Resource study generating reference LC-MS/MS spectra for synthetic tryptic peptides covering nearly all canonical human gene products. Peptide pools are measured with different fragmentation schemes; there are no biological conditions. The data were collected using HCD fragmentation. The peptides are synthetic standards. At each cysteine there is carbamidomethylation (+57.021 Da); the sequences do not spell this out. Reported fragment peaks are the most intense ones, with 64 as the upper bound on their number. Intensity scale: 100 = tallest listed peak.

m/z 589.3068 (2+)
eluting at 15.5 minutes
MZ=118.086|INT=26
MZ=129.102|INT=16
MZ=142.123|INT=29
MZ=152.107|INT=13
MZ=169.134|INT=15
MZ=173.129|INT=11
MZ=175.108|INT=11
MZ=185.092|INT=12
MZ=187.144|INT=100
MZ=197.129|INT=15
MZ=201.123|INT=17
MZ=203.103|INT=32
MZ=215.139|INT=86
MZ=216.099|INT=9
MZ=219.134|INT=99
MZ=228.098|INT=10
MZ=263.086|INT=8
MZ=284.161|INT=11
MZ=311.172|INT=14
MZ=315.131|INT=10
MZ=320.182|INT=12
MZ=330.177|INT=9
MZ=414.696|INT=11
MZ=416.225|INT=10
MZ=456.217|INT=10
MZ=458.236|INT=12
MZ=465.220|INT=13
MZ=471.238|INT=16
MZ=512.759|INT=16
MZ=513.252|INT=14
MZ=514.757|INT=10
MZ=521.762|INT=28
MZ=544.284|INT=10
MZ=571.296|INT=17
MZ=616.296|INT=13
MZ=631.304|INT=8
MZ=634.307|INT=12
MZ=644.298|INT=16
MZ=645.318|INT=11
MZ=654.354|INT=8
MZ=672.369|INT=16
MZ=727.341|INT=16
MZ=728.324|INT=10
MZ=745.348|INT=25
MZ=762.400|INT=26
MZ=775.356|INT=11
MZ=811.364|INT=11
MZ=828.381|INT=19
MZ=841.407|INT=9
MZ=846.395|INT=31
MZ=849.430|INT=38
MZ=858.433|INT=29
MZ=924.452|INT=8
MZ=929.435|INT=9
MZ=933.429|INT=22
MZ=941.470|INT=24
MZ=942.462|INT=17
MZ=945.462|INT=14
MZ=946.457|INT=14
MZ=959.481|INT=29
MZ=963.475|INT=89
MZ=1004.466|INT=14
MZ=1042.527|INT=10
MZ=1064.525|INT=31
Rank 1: LTNSKQGETTV, probability 0.99
Chemical formula: C48H84N14O20
Monoisotopic mass: 1176.5986 Da
Error: +0.4 ppm
Intensity explained: 67%
Backbone bonds with an ion: 9 of 10
Measured neutral mass: 1176.599 Da
Order not shown by the fragments: G7-E8
Fragment annotation: y1 at 118.086 | y2 at 219.134 | y3 at 320.182 | y6 at 634.307 | y7 at 762.400 | y8 at 849.430 | y9 at 963.475 | y10 at 1064.525 | b2 at 215.139 | b6 at 672.369 | b8 at 858.433 | b9 at 959.481 | y2-18 at 201.123 | y6-18 at 616.296 | y9-18 at 945.462 | y9-17 at 946.457 | b2-18 at 197.129 | b3-18 at 311.172 | b6-18 at 654.354 | b8-17 at 841.407 | b9-18 at 941.470 | b9-17 at 942.462 | b9-18(2+) at 471.238 | b10-18 at 1042.527 | b10-18(2+) at 521.762 | a2 at 187.144 | internal-TT-28 at 175.108 | internal-TT-18 at 185.092 | internal-TT at 203.103 | internal-TN at 216.099 | internal-QGE at 315.131 | internal-NSK at 330.177 | internal-NSKQ at 458.236